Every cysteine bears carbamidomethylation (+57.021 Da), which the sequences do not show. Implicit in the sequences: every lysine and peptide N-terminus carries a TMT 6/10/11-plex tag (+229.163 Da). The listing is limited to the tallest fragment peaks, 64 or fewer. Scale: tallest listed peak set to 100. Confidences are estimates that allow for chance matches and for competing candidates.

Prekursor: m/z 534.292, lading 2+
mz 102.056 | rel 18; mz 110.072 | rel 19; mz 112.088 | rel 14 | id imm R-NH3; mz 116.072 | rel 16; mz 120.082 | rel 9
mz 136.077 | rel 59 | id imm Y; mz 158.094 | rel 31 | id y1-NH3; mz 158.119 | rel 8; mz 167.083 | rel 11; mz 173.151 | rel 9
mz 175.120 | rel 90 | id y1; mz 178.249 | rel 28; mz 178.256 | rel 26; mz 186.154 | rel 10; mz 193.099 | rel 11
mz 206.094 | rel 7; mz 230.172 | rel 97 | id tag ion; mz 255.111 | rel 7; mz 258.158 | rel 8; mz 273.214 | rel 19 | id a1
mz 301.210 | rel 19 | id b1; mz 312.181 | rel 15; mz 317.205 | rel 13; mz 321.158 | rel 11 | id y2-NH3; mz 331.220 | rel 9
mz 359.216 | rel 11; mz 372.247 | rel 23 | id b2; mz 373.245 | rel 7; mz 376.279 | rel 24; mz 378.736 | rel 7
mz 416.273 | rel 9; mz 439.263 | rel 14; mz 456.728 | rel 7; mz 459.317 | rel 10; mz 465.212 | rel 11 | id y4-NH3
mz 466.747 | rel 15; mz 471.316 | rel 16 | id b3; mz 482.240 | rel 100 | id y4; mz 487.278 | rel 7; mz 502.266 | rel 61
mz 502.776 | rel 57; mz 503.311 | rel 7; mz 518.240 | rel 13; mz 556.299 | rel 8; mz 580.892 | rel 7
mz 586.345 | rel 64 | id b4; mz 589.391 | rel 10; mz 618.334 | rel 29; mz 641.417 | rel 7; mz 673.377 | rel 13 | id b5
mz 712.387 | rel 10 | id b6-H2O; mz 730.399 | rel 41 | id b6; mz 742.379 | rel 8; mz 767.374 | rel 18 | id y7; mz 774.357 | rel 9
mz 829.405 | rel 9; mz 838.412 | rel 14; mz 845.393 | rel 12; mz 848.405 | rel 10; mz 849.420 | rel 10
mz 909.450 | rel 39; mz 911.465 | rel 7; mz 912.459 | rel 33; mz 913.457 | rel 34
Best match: AAVDSGYR, 0.99
Modified residues: only the fixed ones
Cleavages seen: 7 of 7
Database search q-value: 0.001
Residues whose order the peaks leave open: none

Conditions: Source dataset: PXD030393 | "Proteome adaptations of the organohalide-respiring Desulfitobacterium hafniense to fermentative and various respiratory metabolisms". The sample was prepared from Desulfitobacterium hafniense DCB-2. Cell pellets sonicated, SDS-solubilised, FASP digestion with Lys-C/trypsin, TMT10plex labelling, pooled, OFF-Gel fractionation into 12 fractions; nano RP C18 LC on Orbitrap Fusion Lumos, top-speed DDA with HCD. Sample conditions: strain: DCB-2; material: cells; extract: OFF-Gel peptide fraction; fraction: 02. The protein sample was treated with trypsin for digestion. Data were collected with HCD fragmentation on Orbitrap Fusion Lumos.